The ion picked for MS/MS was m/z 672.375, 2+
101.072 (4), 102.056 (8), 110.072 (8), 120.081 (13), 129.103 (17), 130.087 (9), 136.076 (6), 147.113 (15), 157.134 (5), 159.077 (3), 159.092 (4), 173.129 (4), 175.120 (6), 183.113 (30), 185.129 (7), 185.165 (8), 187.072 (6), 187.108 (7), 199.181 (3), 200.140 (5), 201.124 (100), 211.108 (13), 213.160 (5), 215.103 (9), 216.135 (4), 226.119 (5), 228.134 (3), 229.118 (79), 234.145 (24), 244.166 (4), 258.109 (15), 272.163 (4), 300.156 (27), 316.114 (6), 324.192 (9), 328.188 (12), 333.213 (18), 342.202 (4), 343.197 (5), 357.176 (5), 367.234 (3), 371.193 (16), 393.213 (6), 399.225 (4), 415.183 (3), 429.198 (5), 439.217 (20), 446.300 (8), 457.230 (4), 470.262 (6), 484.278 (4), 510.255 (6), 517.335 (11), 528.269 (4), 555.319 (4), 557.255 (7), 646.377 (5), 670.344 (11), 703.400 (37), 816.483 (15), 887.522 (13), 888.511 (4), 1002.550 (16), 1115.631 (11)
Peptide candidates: {"EVLDALGEALVSK": 0.99}
PTMs: none | Chemical formula: C59H102N14O21 | Theoretical neutral mass: 1342.7344 Da | Share of listed intensity explained: 78% | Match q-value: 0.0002 | Order taken from the database: E1-V2
Annotation: a1 at 102.056, y1-H2O at 129.103, y1-NH3 at 130.087, y1 at 147.113, internal AL-CO at 157.134, internal DA-CO at 159.077, internal AL at 185.129, internal VL-CO at 185.165, internal DA at 187.072, internal VS at 187.108, a2 at 201.124, b2-H2O at 211.108, internal VL at 213.160, y2-H2O at 216.135, b2 at 229.118, y2 at 234.145, internal GEA at 258.109, internal LDA at 300.156, b3-H2O at 324.192, internal VLD at 328.188, y3 at 333.213, b3 at 342.202, y7-H2O(2+) at 343.197, internal DALG at 357.176, internal ALGE at 371.193, internal VLDA at 399.225, b4-H2O at 439.217, y4 at 446.300, b4 at 457.230, b5-H2O at 510.255, y5 at 517.335, b5 at 528.269, y6 at 646.377, y7 at 703.400, y8 at 816.483, y9 at 887.522, y10 at 1002.550, y11 at 1115.631

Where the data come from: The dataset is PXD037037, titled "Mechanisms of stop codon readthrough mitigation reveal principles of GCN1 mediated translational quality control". Species in the dataset: Caenorhabditis elegans and Homo sapiens. The proteins underwent trypsin digestion. Mass spectrometer: Q Exactive HF. Fragmentation method: HCD.